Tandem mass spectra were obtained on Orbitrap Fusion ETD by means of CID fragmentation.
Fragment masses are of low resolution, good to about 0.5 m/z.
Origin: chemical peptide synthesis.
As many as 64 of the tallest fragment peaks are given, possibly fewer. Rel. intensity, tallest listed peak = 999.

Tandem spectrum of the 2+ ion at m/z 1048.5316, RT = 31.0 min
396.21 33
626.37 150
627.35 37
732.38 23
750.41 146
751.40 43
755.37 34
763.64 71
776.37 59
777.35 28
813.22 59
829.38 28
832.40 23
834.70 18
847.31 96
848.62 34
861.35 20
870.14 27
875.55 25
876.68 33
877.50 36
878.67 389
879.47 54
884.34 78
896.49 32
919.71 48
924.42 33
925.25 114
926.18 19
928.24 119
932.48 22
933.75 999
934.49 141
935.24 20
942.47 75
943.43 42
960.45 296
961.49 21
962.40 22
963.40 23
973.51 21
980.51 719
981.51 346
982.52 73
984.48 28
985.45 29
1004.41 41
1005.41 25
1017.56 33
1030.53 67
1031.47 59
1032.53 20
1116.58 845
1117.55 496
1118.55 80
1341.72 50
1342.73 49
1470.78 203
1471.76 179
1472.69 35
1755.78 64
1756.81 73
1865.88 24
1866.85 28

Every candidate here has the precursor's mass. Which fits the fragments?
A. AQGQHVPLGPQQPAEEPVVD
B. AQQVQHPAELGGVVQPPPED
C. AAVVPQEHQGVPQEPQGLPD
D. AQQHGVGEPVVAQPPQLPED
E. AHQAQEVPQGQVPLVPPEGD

AAVVPQEHQGVPQEPQGLPD, option C. Looking at matched b and y ions, we get 4 for A, 1 for B, 16 for C, 1 for D and 2 for E.

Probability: 90%
Annotated peaks: 626.37 -> y6, 627.35 -> y6+i, 755.37 -> y7, 832.40 -> b8, 878.67 -> y16(2+), 928.24 -> y17(2+), 932.48 -> a9, 933.75 -> b18(2+), 942.47 -> b9-H2O, 960.45 -> b9, 961.49 -> b9+i, 962.40 -> y9-H2O, 963.40 -> y9-NH3, 980.51 -> y9, 981.51 -> y9+i, 1017.56 -> b10, 1116.58 -> b11, 1117.55 -> b11+i, 1341.72 -> b13, 1342.73 -> b13+i, 1470.78 -> b14, 1471.76 -> b14+i, 1755.78 -> y16, 1756.81 -> y16+i, 1865.88 -> b18, 1866.85 -> b18+i